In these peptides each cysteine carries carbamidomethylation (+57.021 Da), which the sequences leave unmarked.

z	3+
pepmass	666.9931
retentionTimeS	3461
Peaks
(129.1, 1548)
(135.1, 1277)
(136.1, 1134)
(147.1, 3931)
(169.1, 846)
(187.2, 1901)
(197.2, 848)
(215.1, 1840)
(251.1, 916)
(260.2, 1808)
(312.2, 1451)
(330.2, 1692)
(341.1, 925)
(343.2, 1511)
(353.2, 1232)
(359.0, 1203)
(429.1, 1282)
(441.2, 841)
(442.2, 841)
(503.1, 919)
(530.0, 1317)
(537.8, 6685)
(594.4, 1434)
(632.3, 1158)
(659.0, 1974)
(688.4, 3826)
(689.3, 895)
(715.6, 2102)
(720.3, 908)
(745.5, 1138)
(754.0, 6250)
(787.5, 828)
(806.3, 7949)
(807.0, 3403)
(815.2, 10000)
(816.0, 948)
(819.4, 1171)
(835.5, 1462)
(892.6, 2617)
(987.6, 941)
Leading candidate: LTDYPVEDAAHVPSEDLK
Probability correct: 90%
PTMs: none; Chemical formula: C88H135N21O32; Monoisotopic mass: 1997.9582 Da; Mass error: -0.4 ppm; Cleavages seen: 7 of 17; Stretches of unproven order: L1-T2, P5-H11, P13-D16
Annotation: 129.1 [y1-H2O+], 136.1 [Imm-Y], 147.1 [y1+], 187.2 [a2+], 197.2 [b2-H2O+], 215.1 [b2+], 260.2 [y2+], 312.2 [b3-H2O+], 330.2 [b3+], 503.1 [b9++ or y14+++], 688.4 [y6+], 754.0 [y14++], 787.5 [y7+], 835.5 [y15++]

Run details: The study's record names Rhizobium sp. Leaf68 and Sphingomonas sp. Leaf257. The digest was prepared with trypsin. Recorded with HCD fragmentation (instrument: Orbitrap Fusion). Expect fragment mass errors of up to 0.5 m/z.